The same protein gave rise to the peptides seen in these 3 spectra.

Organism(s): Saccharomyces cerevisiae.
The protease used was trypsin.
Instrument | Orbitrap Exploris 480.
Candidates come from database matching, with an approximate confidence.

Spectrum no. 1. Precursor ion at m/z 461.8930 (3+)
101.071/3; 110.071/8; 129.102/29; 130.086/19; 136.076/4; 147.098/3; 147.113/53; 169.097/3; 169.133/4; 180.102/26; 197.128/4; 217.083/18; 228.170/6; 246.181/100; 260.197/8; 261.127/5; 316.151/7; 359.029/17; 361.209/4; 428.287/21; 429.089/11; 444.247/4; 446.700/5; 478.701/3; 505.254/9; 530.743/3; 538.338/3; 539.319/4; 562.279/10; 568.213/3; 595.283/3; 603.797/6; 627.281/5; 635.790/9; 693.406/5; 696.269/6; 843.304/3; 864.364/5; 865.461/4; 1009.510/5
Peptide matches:
1. IM[Oxidation]NGSGDHQPALK [0.99]
Peak annotations:
147.113,y_1+
260.197,y_2+
428.287,y_4+
693.406,y_6+
865.461,y_8+
1009.510,y_10+
505.254,y_10++
562.279,y_11++
635.790,y_12++
261.127,b_2+
478.701,b_9++
129.102,y_1-H2O+
130.086,y_1-NH3+
539.319,y_5-NH3+
603.797,y_12-CH4SO++
627.281,y_12-NH3++
197.128,b_2-CH4SO+
101.071,immonium Q
110.071,immonium H

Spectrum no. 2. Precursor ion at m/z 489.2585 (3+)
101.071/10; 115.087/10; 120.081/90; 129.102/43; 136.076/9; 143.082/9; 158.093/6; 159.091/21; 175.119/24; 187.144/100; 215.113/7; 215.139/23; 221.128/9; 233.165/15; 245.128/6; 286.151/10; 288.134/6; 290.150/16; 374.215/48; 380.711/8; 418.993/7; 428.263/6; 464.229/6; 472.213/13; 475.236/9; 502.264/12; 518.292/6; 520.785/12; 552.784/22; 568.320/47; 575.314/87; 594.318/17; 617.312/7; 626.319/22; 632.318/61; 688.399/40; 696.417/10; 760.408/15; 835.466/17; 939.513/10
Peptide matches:
1. TLFTGWKPNM[Oxidation]VR [0.99]
Peak annotations:
175.119,y_1+
632.318,y_5+
760.408,y_6+
380.711,y_6++
502.264,y_8++
552.784,y_9++
626.319,y_10++
215.139,b_2+
158.093,y_1-NH3+
568.320,y_5-CH4SO+
696.417,y_6-CH4SO+
939.513,y_8-CH4SO+
520.785,y_9-CH4SO++
594.318,y_10-CH4SO++
617.312,y_10-H2O++
187.144,a_2+
120.081,immonium F
159.091,immonium W

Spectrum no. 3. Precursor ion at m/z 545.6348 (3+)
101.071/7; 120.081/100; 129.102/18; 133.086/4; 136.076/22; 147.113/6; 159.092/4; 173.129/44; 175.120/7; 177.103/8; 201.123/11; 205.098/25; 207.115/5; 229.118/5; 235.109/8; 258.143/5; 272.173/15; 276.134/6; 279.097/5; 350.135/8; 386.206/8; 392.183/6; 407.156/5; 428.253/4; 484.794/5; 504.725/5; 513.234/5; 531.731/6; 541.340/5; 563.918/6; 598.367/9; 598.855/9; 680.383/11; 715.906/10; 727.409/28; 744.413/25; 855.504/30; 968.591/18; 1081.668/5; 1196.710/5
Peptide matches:
1. FGAYDLLKENVIPR [0.99]
Peak annotations:
175.120,y_1+
272.173,y_2+
598.367,y_5+
727.409,y_6+
855.504,y_7+
428.253,y_7++
968.591,y_8+
484.794,y_8++
1081.668,y_9+
541.340,y_9++
1196.710,y_10+
598.855,y_10++
680.383,y_11++
715.906,y_12++
744.413,y_13++
205.098,b_2+
276.134,b_3+
177.103,a_2+
201.123,int. DL-CO
207.115,int. AY-CO
229.118,int. DL
235.109,int. AY
258.143,int. KE
279.097,int. YD
350.135,int. AYD
392.183,int. YDL
407.156,int. GAYD
120.081,immonium F
136.076,immonium Y

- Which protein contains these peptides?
  Mitochondrial dicarboxylate transporter (DIC1, Q06143).

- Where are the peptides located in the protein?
  FGAYDLLKENVIPR (86-99), TLFTGWKPNMVR (166-177), IMNGSGDHQPALK (235-247).

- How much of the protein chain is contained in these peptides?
  Sequence coverage is 13% (39 of 298 residues).